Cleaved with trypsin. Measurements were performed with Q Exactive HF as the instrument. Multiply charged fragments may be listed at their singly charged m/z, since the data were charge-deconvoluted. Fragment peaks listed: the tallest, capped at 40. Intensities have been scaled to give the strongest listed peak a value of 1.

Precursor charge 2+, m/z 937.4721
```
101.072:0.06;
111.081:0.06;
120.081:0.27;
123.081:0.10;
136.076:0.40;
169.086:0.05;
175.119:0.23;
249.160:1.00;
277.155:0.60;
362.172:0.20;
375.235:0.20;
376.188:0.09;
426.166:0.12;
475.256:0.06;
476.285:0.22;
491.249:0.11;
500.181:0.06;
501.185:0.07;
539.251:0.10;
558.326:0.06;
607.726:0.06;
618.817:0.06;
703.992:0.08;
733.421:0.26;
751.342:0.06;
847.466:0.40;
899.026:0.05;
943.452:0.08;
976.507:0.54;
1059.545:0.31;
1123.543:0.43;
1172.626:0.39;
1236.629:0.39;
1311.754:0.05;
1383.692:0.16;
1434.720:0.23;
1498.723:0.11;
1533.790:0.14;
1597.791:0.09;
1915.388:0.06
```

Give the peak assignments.
120.081 imm F, 136.076 imm Y, 175.119 y1, 249.160 a2, 277.155 b2, 362.172 int(VDF), 375.235 y3, 376.188 int(DFL), 475.256 int(IVDF), 476.285 y4, 491.249 b4, 618.817 y11++, 733.421 y7, 847.466 y8, 976.507 y9, 1059.545 y10-CH4SO, 1123.543 y10, 1172.626 y11-CH4SO, 1236.629 y11, 1383.692 y12, 1434.720 y13-CH4SO, 1498.723 y13, 1533.790 y14-CH4SO, 1597.791 y14

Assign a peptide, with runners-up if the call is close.
- YIVDFLM[+15.9949]ENGSITSIR: firm

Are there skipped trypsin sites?
The peptide contains none.

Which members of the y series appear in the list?
y1, y3, y4, y7, y8, y9, y10, y11, y12, y13 and y14.